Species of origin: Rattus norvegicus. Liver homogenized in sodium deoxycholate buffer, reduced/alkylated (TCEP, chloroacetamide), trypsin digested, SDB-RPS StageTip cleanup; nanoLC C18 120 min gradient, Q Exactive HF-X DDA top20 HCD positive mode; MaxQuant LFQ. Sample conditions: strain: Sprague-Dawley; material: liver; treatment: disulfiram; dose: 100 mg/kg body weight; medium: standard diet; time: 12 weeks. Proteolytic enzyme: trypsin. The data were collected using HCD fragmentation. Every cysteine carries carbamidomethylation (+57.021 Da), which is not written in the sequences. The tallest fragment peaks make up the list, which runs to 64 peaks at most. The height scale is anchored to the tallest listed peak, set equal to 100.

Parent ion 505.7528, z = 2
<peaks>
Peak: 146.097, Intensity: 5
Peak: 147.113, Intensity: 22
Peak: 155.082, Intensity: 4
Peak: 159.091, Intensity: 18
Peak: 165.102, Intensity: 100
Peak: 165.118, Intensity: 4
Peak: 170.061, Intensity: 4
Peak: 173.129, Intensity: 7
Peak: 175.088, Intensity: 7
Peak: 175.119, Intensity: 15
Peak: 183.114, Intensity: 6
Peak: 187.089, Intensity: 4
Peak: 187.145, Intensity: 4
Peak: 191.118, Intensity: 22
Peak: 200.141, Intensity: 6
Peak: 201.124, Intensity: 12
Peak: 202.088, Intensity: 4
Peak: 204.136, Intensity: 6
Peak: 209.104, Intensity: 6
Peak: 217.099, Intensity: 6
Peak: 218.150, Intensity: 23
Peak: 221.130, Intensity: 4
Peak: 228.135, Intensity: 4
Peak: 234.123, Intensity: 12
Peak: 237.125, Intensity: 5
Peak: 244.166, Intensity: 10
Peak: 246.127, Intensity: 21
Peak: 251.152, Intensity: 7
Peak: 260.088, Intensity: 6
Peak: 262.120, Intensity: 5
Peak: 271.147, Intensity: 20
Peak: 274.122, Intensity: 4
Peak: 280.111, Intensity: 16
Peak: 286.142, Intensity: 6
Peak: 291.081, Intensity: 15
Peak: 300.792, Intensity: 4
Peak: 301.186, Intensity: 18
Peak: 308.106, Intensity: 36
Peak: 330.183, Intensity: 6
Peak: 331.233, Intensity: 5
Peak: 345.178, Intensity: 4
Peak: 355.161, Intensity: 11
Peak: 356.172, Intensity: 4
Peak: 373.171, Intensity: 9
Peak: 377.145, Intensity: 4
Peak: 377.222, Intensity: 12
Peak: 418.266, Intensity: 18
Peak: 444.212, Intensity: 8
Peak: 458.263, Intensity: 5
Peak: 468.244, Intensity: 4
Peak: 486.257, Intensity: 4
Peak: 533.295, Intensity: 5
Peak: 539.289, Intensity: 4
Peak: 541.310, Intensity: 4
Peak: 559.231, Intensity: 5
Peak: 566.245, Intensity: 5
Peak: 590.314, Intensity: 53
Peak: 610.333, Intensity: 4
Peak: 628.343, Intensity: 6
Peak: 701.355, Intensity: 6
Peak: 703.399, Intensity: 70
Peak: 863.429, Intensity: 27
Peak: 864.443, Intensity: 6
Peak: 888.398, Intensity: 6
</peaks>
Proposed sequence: FCLGDSLAK
ID confidence: 99%
PTMs: only the fixed ones
Elemental formula: C44H71N11O14S
Mass error: +0.8 ppm
Share of listed intensity explained: 41%
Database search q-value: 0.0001
Source protein: Cytochrome P450 2A2 (Cyp2a2, P15149)
Position in protein: 436-444
Protein's organism: Rattus norvegicus
Fragment ions: 147.11 y1 | 218.15 y2 | 331.23 y3 | 418.27 y4 | 533.30 y5 | 590.31 y6 | 703.40 y7 | 863.43 y8 | 308.11 b2 | 200.14 y2-H2O | 201.12 y2-NH3 | 280.11 a2 | 260.09 int GDS | 286.14 int LGD | 373.17 int LGDS